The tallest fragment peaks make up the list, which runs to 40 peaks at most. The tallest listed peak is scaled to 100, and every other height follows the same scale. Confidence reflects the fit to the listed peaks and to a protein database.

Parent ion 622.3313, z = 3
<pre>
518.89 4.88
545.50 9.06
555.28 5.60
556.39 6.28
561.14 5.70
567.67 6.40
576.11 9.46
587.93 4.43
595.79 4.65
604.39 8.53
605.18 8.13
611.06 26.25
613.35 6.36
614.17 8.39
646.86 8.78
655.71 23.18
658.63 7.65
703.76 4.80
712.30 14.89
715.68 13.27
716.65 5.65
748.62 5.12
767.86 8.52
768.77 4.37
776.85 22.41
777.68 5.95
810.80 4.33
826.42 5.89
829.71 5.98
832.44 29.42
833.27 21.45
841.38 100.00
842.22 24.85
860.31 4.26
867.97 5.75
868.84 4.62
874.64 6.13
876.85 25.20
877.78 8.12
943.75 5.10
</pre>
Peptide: LAEELGHTANNGLDIAVK 0.99
Error: +1.6 ppm; Matched intensity: 56%; Precursor neutral mass: 1863.972 Da
Fragment annotation: y5 at 545.50 | y6 at 658.63 | y7 at 715.68 | y8 at 829.71 | y9 at 943.75 | y13^2 at 655.71 | y14^2 at 712.30 | y15^2 at 776.85 | y16^2 at 841.38 | y17^2 at 876.85 | b5 at 556.39 | b6 at 613.35 | b10^2 at 518.89 | b11^2 at 576.11 | b12^2 at 604.39 | b16^2 at 810.80 | b17^2 at 860.31 | y7 iso1 at 716.65

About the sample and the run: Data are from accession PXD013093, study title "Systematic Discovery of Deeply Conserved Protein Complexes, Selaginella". Derived from Selaginella moellendorffii. Experimental condition: run type: fraction series; material: green tissue; extract: native protein extract, size exclusion chromatography; fraction: SEC fraction 20. The digesting enzyme was trypsin. Instrument used: Orbitrap Fusion Lumos. Fragment masses are of low resolution, good to about 0.5 m/z.